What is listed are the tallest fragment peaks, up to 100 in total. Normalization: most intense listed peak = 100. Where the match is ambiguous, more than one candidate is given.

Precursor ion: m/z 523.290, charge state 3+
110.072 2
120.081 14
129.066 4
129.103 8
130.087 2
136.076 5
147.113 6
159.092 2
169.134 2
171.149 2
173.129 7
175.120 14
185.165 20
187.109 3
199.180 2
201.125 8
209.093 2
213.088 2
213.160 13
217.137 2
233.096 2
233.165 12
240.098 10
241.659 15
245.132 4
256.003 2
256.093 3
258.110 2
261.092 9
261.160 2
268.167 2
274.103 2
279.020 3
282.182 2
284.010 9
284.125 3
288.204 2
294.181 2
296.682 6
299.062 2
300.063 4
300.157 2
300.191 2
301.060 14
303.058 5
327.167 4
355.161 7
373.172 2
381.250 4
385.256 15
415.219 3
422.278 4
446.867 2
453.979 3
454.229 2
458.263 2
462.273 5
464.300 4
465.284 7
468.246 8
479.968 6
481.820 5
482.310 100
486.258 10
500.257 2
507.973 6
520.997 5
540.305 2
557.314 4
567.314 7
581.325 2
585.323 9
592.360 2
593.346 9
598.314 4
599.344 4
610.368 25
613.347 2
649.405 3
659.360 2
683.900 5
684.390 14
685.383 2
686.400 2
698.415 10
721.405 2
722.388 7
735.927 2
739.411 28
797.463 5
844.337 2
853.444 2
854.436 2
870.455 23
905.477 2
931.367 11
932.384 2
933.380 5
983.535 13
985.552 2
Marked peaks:
175.120	y1
288.204	y2
385.256	y3
482.310	y4
241.659	y4++
610.368	y5
739.411	y6
870.455	y7
983.535	y8
213.160	b2
486.258	b5
585.323	b6
698.415	b7
464.300	y4-H2O
465.284	y4-NH3
593.346	y5-NH3
721.405	y6-H2O
722.388	y6-NH3
468.246	b5-H2O
567.314	b6-H2O
185.165	a2
458.263	a5
187.109	internal-SV
217.137	internal-LM-CO
233.096	internal-ME-CO
240.098	internal-EQ-H2O
245.132	internal-LM
256.093	internal-ADS-H2O
258.110	internal-EQ
261.092	internal-ME
274.103	internal-ADS
282.182	internal-SVL-H2O
300.157	internal-LAD
300.191	internal-SVL
355.161	internal-EQP
373.172	internal-ADSV
415.219	internal-DSVL
Match: VLADSVLMEQPPLR (99%)
Modifications: none
Elemental formula: C69H118N18O21S
Intensity explained: 60%
Cleavages seen: 10 of 13
Taxon: Homo sapiens
Order not fixed by the main ion series: V1-L2, A3-S5

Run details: Sample organism: Homo sapiens. Peptide fragmentation: HCD.